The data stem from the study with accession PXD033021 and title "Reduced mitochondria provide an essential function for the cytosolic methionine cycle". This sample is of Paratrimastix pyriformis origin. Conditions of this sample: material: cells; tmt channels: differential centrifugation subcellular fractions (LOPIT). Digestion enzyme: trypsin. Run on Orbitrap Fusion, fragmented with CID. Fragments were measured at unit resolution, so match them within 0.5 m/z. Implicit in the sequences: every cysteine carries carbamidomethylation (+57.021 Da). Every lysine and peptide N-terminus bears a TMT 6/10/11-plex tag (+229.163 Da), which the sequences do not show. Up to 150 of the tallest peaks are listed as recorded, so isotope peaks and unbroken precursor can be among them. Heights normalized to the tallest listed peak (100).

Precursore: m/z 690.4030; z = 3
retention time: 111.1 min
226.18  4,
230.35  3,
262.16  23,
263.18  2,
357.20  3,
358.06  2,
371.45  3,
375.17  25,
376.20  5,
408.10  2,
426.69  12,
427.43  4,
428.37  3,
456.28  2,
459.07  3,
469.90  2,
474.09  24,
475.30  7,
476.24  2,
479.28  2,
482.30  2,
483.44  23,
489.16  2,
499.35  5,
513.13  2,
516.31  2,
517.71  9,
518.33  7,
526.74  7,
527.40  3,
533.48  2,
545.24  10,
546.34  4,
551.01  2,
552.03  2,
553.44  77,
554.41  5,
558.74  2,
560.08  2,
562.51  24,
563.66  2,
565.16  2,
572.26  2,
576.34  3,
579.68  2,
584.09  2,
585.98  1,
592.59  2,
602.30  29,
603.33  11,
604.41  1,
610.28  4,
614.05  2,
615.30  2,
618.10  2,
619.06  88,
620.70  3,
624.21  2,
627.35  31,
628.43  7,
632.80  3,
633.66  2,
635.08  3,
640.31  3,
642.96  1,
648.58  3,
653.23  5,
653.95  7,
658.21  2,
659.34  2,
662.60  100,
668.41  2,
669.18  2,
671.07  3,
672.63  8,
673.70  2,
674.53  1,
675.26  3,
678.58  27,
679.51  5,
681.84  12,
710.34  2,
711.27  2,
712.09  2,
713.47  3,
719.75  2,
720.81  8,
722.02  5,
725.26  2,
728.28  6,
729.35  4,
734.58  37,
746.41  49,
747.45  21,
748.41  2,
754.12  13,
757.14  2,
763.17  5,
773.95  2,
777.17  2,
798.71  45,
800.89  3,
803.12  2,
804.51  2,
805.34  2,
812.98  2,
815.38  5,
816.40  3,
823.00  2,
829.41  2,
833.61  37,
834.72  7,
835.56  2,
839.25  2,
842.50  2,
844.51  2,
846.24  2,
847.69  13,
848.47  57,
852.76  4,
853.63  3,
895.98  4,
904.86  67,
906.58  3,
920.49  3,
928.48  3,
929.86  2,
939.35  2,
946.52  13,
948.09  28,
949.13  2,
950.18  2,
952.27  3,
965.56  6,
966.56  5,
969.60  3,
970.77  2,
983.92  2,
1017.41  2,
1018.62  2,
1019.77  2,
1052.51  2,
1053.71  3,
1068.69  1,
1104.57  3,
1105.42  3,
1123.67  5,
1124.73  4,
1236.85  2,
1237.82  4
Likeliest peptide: VVAQPQLSALSGSGAVLSR
Confidence: almost certain
Modified residues: only the fixed ones; Monoisotopic mass: 2068.1843 Da; Precursor mass error: +1.4 ppm; Share of listed intensity explained: 65%; Bonds covered: 13 of 18; Protein match: Intraflagellar transport protein 80 (PAPYR_3950, A0ABQ8UN38); Position in protein: 485-503; Species: Paratrimastix pyriformis; Stretches of unproven order: V1-A3, P5-Q6, S8-A9, G12-S13
Fragment annotation: y2 262.16 | y3-H2O 357.20 | y3 375.17 | y3+i 376.20 | b6^2 426.69 | y10^2 or y4 474.09 | b7^2 483.44 | b3 499.35 | y5 545.24 | y5+i 546.34 | b9^2 562.51 | y6 602.30 | y6+i 603.33 | b10^2 619.06 | b4 627.35 | b4+i 628.43 | b11^2 662.60 | b12-H2O^2 681.84 | b13^2 734.58 | y8 746.41 | y8+i 747.45 | b14-H2O^2 754.12 | b15^2 798.71 | y9 833.61 | y9+i 834.72 | b16^2 848.47 | b17^2 904.86 | y10 946.52 | b18^2 948.09 | b7 965.56 | y12 1104.57 | y12+i 1105.42 | b9 1123.67 | b9+i 1124.73